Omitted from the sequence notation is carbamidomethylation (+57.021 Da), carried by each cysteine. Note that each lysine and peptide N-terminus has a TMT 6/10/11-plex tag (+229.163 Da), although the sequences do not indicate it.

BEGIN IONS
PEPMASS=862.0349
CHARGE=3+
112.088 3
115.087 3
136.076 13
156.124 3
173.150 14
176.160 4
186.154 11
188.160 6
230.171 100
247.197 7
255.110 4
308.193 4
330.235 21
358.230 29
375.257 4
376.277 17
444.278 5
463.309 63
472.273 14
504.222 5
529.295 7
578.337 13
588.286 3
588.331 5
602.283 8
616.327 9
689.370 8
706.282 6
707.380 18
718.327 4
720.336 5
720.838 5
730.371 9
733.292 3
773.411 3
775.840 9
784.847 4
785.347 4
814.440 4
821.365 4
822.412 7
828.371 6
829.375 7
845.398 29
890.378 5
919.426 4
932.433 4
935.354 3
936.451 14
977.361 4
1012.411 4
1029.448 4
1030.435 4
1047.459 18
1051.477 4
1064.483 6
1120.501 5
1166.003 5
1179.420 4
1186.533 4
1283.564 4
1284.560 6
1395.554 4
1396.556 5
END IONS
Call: QNGSNDSDRYS(ph)DNDEDSK
Match confidence: near certain, 99%
PTMs: phosphorylation on S11
Elemental formula: C93[13C]8H157N28[15N]2O47P
Monoisotopic mass: 2583.0764 Da
Error: +2.5 ppm
Backbone bonds with an ion: 16 of 17
Protein match: Lamina-associated polypeptide 2, isoforms beta/delta/epsilon/gamma (Tmpo, Q61029)
Organism: Mus musculus
Fragment matches: 112.088 -> Imm-R-NH3; 136.076 -> Imm-Y; 230.171 -> intact tag; 330.235 -> a1+; 358.230 -> b1+; 376.277 -> y1+; 444.278 -> a2+; 463.309 -> y2+; 472.273 -> b2+; 529.295 -> b3+; 578.337 -> y3+; 588.331 -> a4+; 602.283 -> b9++; 616.327 -> b4+; 689.370 -> y4-H2O+; 707.380 -> y4+; 718.327 -> b11-H3PO4++; 720.336 -> y10-H3PO4++; 720.838 -> y10-H3PO4++ isotope; 730.371 -> b5+; 775.840 -> b12-H3PO4++; 821.365 -> y12-H3PO4++; 822.412 -> y5+; 828.371 -> b6-NH3+; 829.375 -> p-H3PO4+++; 845.398 -> b6+; 890.378 -> b14-H3PO4++; 919.426 -> y6-NH3+; 932.433 -> b7+; 936.451 -> y6+; 1012.411 -> b16-H3PO4++; 1029.448 -> b8-H2O+; 1030.435 -> b8-NH3+; 1047.459 -> b8+; 1051.477 -> y7+; 1120.501 -> y8-H3PO4+; 1186.533 -> b9-NH3+; 1283.564 -> y9-H3PO4+; 1284.560 -> y9-H3PO4+ isotope

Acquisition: The sample was sourced from Mus musculus.